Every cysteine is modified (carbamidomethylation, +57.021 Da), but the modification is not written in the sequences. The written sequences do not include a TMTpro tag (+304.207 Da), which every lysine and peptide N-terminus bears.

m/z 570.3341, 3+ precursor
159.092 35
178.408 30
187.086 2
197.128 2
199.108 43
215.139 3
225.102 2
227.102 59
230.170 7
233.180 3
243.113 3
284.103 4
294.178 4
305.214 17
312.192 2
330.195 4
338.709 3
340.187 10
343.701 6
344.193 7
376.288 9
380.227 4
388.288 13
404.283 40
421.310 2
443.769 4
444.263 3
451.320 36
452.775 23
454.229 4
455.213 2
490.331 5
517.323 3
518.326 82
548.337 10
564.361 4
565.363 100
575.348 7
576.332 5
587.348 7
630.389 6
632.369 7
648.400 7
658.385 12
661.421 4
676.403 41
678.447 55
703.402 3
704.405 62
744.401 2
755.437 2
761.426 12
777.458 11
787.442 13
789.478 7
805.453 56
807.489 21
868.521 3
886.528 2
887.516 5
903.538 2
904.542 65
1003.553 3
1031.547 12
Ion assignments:
y1 +K: 451.32
y2 +N: 565.36
y3 +I: 678.45
y4 +E: 807.49
y5 +P: 904.54
y5²⁺: 452.78
b1 +V: 404.28
b2 +N: 518.33
b3 +W: 704.41
b4 +T: 805.45
b6 +PE: 1031.55
y2-NH3: 548.34
y3-NH3: 661.42
y4-H2O: 789.48
y5-H2O: 886.53
y5-NH3: 887.52
y5-H2O²⁺: 443.77
y5-NH3²⁺: 444.26
b4-H2O: 787.44
a1: 376.29
a2: 490.33
a4: 777.46
a6: 1003.55
int(TP): 199.11
int(PE): 227.10
int(PEI): 340.19
int(PEIN): 454.23
imm W: 159.09
tag ion: 305.21
Potential peptides:
  VNWTPEINK: near certain
Monoisotopic mass: 1707.9805 Da | Error: -0.0 ppm | Explained intensity: 78% | Bonds covered: 8 of 8 | Precursor neutral mass: 1707.980 Da | Order taken from the database: none

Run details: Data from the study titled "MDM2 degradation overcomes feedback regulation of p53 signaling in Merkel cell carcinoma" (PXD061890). The specimen is from Homo sapiens. Cells lysed in 8 M urea/EPPS, reduced (TCEP), alkylated (iodoacetamide), methanol-chloroform precipitated, trypsin digested, TMT labelled and fractionated; analysed on Orbitrap Fusion Lumos. Cleaved with trypsin. Data were collected with HCD fragmentation on Orbitrap Fusion Lumos.